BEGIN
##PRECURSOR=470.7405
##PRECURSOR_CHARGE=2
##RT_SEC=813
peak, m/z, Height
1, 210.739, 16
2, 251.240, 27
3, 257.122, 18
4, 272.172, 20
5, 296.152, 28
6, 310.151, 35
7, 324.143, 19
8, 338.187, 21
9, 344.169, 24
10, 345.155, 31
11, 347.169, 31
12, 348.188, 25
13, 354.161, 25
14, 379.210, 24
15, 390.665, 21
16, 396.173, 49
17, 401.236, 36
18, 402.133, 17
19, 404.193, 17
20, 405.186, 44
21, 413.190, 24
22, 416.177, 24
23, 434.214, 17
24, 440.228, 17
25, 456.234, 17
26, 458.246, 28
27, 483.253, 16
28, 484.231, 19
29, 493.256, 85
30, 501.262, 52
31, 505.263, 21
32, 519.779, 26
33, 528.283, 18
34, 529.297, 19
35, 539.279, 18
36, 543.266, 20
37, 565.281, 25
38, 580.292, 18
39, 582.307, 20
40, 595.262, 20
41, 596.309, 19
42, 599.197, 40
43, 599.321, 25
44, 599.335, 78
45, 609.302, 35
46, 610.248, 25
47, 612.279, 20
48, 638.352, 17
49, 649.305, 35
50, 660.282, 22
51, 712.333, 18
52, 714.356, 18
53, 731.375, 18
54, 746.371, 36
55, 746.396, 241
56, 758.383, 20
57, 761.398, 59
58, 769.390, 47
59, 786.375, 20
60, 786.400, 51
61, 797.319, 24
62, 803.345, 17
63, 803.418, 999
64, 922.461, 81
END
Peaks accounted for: 257.122 -> int. AQG, 272.172 -> y2, 324.143 -> b3-H2O, 347.169 -> int. GFAA, 413.190 -> b4, 440.228 -> y4-NH3, 456.234 -> a5, 484.231 -> b5, 528.283 -> y5, 582.307 -> y6-NH3, 595.262 -> b6-NH3, 599.321 -> y6, 612.279 -> b6, 746.396 -> y7, 786.400 -> y8-NH3, 803.418 -> y8
Leading candidate: HGFAAQGPR, probability 99%
Mods: none | Formula: C41H61N15O11 | Precursor mass error: -1.1 ppm | Protein match: Mannan polymerase II complex anp1 subunit (anp1, O74745) | Protein positions: 186-194 | Observed mass: 939.466 Da | Order taken from the database: P8-R9

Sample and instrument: The analysed material came from Schizosaccharomyces pombe 927. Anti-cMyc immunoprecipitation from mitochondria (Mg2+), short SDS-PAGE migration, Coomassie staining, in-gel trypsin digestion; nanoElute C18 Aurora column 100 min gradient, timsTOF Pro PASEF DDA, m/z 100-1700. Conditions of this sample: material: mitochondria; extract: anti-cMyc immunoprecipitate. Enzymatic digestion was performed using trypsin. The experiment used timsTOF Pro as its mass spectrometer.